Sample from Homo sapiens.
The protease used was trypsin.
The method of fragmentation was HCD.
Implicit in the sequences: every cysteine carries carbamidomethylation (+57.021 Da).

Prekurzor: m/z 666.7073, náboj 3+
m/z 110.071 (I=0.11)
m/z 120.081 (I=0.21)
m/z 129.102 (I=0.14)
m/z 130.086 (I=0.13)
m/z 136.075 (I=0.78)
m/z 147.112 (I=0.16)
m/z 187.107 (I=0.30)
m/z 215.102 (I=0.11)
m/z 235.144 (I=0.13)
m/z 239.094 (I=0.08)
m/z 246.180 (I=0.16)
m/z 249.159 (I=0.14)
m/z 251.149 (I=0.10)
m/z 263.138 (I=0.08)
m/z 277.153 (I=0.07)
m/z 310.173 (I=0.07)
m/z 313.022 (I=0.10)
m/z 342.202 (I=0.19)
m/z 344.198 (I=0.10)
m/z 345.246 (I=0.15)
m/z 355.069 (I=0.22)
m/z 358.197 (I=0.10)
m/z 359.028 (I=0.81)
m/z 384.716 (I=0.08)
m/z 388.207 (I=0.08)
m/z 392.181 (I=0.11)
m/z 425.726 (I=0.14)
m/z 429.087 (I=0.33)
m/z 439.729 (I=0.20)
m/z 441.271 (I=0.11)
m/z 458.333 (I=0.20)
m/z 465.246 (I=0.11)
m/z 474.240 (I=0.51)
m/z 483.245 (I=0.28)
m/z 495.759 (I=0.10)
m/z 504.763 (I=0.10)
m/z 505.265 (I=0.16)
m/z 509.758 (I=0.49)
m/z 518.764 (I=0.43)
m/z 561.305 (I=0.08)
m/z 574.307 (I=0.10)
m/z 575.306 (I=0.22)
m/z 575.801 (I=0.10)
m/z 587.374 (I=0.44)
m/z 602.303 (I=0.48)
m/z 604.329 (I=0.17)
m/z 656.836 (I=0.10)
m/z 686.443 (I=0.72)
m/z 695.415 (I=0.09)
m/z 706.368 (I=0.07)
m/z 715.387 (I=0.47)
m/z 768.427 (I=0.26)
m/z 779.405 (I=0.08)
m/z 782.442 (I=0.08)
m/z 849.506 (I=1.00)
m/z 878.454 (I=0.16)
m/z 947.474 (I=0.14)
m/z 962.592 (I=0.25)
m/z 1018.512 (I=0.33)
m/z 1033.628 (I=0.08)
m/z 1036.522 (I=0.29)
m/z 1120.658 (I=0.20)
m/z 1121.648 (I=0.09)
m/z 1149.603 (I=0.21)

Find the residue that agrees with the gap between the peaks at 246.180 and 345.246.
The gap amounts to 99.066; the matching residue is valine (V) at residue mass 99.068.

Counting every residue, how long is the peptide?
Peptide length = 17 residues.

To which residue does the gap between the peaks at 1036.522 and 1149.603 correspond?
The spacing of 113.081 matches leucine or isoleucine (L/I), whose residue mass is 113.084.

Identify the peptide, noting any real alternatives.
DVLHHIYSALYVELVVK
ID confidence: 99%

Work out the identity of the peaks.
110.071 imm(H) | 129.102 y1-H2O | 130.086 y1-NH3 | 136.075 imm(Y) | 147.112 y1 | 187.107 a2 | 215.102 b2 | 235.144 YV-CO internal | 246.180 y2 | 249.159 IY-CO internal | 251.149 LH internal | 263.138 YV internal | 277.153 IY internal | 310.173 b3-H2O | 342.202 VEL internal | 345.246 y3 | 358.197 b6++ | 388.207 LHH internal | 392.181 YVE internal | 439.729 b7++ | 441.271 VELV internal | 458.333 y4 | 465.246 b4 | 474.240 b8-H2O++ | 483.245 b8++ | 505.265 LYVE internal | 509.758 b9-H2O++ | 518.764 b9++ | 574.307 a5 | 575.306 b10++ | 587.374 y5 | 602.303 b5 | 656.836 b11++ | 686.443 y6 | 706.368 b12++ | 715.387 b6 | 849.506 y7 | 878.454 b7 | 947.474 b8-H2O | 962.592 y8 | 1018.512 b9-H2O | 1033.628 y9 | 1036.522 b9 | 1120.658 y10 | 1149.603 b10

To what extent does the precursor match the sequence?
The mass error is +0.7 ppm, as the calculated m/z is 666.7068.

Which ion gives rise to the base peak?
What appears at m/z 849.506 is y7, namely the last 7 residues (YVELVVK), charge 1+.

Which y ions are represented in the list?
y1, y2, y3, y4, y5, y6, y7, y8, y9 and y10.

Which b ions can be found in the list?
b2, b4, b5, b6, b7, b8, b9, b10, b11 and b12.